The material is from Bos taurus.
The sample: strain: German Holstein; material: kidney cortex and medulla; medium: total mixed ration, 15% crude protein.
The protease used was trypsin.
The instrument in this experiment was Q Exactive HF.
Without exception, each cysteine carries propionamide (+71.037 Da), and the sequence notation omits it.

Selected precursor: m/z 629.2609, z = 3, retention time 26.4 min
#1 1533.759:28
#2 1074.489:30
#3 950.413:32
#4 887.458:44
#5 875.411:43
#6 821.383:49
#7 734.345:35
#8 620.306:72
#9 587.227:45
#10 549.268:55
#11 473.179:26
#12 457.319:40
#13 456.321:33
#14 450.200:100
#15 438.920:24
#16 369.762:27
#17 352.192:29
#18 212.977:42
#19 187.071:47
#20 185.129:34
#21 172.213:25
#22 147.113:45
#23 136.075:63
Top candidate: NPSNCYGEESNAVCEK [almost certain, 99%]
Mods: only the fixed ones | Calculated monoisotopic mass: 1884.7618 Da | Mass error: -0.5 ppm | Explained intensity: 59% | Bond coverage: 8 of 15 | Protein: Alpha-2-macroglobulin (A2M, Q7SIH1) | Protein positions: 274-289
Ion assignments: imm. Y at 136.075, y1 at 147.113, int. GE at 187.071, y3 at 450.200, int. PSNC at 473.179, y4 at 549.268, b5 at 587.227, y5 at 620.306, y6 at 734.345, y7 at 821.383, y8 at 950.413